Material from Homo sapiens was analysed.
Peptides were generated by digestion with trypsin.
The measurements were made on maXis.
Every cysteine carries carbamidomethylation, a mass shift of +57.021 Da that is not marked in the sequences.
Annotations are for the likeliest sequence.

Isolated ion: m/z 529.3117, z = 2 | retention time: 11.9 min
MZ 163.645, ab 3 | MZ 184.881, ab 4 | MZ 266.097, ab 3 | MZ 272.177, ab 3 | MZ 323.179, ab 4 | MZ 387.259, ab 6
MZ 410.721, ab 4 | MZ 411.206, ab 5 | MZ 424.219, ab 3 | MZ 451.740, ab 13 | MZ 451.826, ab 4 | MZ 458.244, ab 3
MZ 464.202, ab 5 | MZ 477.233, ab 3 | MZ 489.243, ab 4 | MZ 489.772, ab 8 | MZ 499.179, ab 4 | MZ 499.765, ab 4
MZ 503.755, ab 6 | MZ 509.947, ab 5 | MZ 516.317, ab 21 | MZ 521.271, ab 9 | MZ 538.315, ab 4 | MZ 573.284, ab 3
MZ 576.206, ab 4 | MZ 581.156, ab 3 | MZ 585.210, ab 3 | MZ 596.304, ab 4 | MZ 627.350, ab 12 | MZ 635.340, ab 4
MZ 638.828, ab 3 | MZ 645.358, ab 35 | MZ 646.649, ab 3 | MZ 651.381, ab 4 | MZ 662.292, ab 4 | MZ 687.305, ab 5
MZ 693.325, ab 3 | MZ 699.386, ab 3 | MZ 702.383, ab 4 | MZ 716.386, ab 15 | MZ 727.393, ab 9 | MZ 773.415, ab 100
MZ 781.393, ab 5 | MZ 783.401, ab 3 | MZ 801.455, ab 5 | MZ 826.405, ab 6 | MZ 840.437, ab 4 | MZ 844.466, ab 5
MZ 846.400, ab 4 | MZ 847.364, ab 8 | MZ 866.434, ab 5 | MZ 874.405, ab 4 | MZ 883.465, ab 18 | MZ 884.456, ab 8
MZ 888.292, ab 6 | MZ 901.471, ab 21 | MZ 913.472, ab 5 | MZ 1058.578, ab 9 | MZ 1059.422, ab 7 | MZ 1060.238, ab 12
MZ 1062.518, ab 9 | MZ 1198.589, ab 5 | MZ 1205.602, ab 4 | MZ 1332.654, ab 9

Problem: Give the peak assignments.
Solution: y5++ (323.179), y4 (516.317), y5-H2O (627.350), y5 (645.358), y6 (716.386), y7 (773.415)

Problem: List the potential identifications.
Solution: RKGAEDLLR (0.90)

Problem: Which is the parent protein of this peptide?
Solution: Sorting nexin-15 (SNX15, Q9NRS6), residues 97 to 105.

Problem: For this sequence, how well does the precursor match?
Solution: Error in ppm: +4.6 (calculated m/z 529.3093).